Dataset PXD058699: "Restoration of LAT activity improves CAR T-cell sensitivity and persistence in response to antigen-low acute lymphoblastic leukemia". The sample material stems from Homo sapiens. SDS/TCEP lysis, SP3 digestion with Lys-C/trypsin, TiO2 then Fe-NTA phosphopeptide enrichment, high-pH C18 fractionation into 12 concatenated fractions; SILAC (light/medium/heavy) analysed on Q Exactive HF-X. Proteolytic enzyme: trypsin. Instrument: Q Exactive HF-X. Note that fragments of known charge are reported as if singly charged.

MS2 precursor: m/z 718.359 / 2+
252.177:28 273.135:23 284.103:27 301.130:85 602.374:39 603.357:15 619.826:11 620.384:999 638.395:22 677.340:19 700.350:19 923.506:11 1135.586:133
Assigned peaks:
a2	273.14
b2	301.13
y6	677.34
y8	923.51
y10	1135.59
Candidate sequences:
  YHPDK[Label:2H(4)]NPNEGEK[Label:2H(4)] (prob. 0.65)